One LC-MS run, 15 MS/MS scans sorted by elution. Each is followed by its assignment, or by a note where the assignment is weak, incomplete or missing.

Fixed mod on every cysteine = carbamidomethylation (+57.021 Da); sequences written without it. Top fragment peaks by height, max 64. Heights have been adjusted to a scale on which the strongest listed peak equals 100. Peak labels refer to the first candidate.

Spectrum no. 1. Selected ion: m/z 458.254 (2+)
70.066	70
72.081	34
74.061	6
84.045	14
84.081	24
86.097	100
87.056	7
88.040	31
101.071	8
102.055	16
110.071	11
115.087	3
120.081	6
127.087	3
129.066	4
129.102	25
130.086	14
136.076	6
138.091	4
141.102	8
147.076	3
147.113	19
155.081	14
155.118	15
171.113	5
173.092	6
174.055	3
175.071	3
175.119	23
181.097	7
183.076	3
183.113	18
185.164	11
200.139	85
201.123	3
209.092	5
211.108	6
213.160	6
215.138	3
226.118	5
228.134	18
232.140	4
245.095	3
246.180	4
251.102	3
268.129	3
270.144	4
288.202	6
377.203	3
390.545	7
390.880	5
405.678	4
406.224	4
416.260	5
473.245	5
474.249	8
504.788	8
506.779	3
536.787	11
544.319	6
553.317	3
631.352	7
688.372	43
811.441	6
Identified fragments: y1 +R at 175.119, y2 +I at 288.202, y3 +Q at 416.260, y4 +Q at 544.319, y5 +S at 631.352, y6 +G at 688.372, b2 +NL at 228.134, b2-NH3 at 211.108, b3-NH3 at 268.129, a1 at 87.056, a2 at 200.139, imm. Q-NH3 at 84.045, imm. L/I at 86.097, imm. Q at 101.071
Rank 1: NLGSQQIR
Match probability: 0.95
Mods: none | Elemental formula: C37H66N14O13 | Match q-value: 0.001 | Protein's organism: Sparus aurata

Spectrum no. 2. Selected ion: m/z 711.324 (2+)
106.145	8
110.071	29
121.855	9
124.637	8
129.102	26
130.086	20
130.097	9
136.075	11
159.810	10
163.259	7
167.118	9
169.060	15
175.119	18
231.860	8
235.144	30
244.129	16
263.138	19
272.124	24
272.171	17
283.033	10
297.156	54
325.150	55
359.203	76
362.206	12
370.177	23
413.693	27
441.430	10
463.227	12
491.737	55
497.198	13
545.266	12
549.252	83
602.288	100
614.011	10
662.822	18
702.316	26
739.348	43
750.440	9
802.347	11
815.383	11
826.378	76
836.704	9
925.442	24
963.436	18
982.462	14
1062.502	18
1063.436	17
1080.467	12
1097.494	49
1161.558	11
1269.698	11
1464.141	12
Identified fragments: none made
Rank 1: not identified

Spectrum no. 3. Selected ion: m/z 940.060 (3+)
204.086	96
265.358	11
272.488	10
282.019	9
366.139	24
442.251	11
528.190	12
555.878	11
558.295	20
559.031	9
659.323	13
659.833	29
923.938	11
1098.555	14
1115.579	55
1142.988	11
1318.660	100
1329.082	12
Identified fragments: none made
Rank 1: no confident match

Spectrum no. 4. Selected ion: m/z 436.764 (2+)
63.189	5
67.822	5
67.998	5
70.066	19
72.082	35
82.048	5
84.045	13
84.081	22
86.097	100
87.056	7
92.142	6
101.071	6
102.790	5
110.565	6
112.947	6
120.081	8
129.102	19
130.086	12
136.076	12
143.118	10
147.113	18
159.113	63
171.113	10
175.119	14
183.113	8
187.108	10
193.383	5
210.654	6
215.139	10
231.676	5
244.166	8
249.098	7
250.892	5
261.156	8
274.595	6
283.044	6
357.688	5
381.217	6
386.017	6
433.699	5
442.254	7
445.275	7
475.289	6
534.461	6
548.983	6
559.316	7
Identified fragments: none made
Rank 1: none found

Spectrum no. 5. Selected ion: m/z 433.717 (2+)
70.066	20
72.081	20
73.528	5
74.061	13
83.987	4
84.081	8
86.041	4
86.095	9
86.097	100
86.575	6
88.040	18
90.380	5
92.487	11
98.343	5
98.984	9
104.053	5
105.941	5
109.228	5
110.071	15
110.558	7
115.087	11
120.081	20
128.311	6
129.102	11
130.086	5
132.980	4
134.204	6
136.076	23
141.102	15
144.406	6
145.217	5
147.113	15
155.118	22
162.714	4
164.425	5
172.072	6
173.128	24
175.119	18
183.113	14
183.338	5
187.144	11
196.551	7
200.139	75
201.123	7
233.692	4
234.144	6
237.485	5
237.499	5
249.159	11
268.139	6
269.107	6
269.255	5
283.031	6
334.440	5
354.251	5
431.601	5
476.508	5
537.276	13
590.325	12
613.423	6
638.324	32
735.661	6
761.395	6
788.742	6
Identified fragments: none made
Rank 1: unassigned

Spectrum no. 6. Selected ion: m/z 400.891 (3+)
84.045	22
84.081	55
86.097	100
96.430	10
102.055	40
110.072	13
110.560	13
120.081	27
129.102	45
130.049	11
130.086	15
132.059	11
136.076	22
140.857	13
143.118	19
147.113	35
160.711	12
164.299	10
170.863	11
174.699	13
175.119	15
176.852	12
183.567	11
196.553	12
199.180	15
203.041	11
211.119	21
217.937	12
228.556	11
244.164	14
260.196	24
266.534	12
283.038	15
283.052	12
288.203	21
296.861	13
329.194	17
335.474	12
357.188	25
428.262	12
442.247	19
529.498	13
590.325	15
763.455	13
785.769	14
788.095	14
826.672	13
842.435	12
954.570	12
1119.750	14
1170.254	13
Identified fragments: none made
Rank 1: not identified

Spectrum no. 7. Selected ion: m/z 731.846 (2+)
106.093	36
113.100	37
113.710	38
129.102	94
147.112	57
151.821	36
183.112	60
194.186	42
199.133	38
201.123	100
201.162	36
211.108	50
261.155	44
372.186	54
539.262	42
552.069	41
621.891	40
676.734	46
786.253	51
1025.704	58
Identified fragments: none made
Rank 1: no reliable match

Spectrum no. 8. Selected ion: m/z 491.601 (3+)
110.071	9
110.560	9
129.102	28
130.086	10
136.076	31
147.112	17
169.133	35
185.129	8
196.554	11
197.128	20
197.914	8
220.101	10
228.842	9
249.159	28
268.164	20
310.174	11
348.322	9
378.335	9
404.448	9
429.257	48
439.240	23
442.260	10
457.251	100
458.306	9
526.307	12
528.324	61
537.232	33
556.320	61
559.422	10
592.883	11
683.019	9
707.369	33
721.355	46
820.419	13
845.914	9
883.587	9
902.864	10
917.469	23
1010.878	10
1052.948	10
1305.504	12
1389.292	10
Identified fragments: none made
Rank 1: unassigned

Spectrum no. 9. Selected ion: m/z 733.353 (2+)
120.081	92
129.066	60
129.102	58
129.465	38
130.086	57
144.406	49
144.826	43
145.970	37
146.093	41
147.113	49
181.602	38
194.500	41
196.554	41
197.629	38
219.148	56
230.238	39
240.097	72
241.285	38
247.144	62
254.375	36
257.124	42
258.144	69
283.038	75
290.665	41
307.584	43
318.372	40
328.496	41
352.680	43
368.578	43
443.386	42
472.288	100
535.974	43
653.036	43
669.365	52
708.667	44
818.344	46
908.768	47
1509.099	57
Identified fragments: none made
Rank 1: unassigned

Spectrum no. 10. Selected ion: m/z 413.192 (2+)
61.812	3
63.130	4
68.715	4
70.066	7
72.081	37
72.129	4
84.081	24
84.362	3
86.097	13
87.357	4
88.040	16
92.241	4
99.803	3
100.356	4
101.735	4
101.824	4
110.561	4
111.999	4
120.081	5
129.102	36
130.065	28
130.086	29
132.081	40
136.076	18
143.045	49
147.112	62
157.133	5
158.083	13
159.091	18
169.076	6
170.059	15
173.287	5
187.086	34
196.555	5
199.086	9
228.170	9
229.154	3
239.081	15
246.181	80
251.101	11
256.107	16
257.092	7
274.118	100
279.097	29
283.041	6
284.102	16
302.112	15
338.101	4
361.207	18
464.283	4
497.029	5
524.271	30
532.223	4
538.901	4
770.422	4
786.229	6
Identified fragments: none made
Rank 1: none found

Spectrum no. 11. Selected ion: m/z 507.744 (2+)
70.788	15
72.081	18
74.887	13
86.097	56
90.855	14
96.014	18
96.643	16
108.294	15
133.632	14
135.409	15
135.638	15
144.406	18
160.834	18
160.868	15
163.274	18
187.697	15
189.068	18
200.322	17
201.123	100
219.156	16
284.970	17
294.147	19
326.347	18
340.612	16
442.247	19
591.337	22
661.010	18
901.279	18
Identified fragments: none made
Rank 1: none found

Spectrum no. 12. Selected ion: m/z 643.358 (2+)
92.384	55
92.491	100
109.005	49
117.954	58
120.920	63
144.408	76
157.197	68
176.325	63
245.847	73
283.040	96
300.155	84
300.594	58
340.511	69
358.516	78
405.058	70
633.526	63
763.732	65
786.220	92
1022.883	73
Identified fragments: none made
Rank 1: none found

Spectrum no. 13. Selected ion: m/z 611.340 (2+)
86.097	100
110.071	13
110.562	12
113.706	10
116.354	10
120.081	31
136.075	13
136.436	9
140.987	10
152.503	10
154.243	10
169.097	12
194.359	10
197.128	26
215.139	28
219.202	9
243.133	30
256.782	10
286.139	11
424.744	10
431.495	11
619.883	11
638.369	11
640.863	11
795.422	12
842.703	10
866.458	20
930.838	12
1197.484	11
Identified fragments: y7 at 795.422, y8 +A at 866.458, b2 +EL at 243.133, a2 at 215.139, internal LGD at 286.139, imm. L/I at 86.097, imm. Y at 136.075
Rank 1: ELIASLGDIYK
Match probability: 0.75

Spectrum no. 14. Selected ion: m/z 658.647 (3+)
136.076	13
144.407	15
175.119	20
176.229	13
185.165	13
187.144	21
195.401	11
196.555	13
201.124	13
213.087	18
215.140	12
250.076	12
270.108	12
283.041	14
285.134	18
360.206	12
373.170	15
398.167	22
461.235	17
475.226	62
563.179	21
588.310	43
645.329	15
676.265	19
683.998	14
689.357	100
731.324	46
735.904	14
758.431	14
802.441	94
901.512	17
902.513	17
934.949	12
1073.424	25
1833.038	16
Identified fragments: none made
Rank 1: unidentified

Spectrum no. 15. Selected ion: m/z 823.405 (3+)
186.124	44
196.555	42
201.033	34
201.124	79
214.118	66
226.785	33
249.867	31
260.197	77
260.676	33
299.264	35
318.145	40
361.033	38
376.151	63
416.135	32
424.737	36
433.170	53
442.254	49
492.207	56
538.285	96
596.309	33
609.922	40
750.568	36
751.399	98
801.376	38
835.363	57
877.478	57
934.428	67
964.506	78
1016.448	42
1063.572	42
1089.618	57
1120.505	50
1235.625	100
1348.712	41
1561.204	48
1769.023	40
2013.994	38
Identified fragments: y2 +LK at 260.197, y4 +YD at 538.285, y6 +NV at 751.399, y8 +NV at 964.506, y9 +V at 1063.572, y11 +GD at 1235.625, y12 +I at 1348.712, b8 at 835.363, b9 +V at 934.428, b11 +AD at 1120.505, internal GPY at 318.145, internal PYD at 376.151, internal GPYD at 433.170, internal NVYD at 492.207
Rank 1: AGPYDSIMVADIGDVNVNVYDLK
Match probability: 0.90
Mods: none | Elemental formula: C109H170N26O37S | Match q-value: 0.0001 | Protein's organism: Sparus aurata

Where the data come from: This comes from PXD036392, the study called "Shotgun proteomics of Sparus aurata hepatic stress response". Taxon: Sparus aurata. Experimental condition: material: liver; trial: overcrowding; time: 54 days. Proteolysis was carried out with trypsin. Measurements were performed with Q Exactive as the instrument.